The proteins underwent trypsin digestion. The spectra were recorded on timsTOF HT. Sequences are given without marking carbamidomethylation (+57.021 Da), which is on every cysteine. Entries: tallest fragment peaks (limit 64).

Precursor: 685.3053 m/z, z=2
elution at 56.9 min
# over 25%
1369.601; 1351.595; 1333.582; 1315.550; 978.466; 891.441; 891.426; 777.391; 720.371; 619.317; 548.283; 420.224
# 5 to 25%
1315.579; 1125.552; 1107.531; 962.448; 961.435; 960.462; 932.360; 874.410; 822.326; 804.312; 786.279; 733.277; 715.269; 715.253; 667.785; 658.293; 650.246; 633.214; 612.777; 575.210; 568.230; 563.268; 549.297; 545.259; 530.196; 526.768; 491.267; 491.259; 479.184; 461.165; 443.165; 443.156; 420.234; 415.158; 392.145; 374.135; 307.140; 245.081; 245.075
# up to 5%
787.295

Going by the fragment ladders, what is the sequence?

Given a precursor m/z of 685.3053 and a charge of 2+, the neutral mass equals 1368.596 Da.

The y series goes from the C-terminus, and its starting value is water plus a proton (19.018):
y2 307.140: +288.122 = a gap, perhaps C(+57.02) + K
y3 420.224: +113.084 = L/I
y4 491.267: +71.043 = A
y5 548.283: +57.016 = G
y6 619.317: +71.034 = A
y7 720.371: +101.054 = T
y8 777.391: +57.020 = G
y9 891.441: +114.050 = N
y10 978.466: +87.025 = S
y11 1125.552: +147.086 = F
From: last y ion; to: whole peptide (MH+); difference: 244.05 = a gap, perhaps D + E

b ions read from the N-terminal end; the starting point is a proton (1.007):
b2 245.075: +244.068 = a gap, perhaps D + E
b3 392.145: +147.070 = F
b4 479.184: +87.039 = S
b6 650.246: +171.062 = a gap, perhaps G + N
b8 822.326: +172.080 = a gap, perhaps A + T

Sequence with mass gaps: {244.068}FSNGTAGAL{288.122}. Leu and Ile weigh the same, so both are written L.

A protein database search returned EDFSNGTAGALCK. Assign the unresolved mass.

The gap of 244.068 is ED, calculated 244.070.
The gap of 288.122 is C[Carbamidomethyl]K, calculated 288.126.
Calculated mass 1368.598 Da; observed 1368.596 Da.

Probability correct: 99%
Matched peaks:
- y8, 777.391
- y5, 548.283
- y10, 978.466
- y6, 619.317
- p, 1369.601
- y7, 720.371
- y9, 891.441
- y3, 420.224
- y11, 1125.552
- b6, 650.246
- b3, 392.145
- b3-H2O, 374.135
- y11-H2O, 1107.531
- b8, 822.326
- y11++, 563.268
- y10-H2O, 960.462
- b7-H2O, 733.277
- b8-H2O, 804.312
- b2, 245.075
- b4-H2O, 461.165
- b10-H2O, 932.360
- y4, 491.267
- y2, 307.140
- b5-H2O, 575.210
- y9-NH3, 874.410
- b6-NH3, 633.214
- b4, 479.184
- y10-NH3, 961.435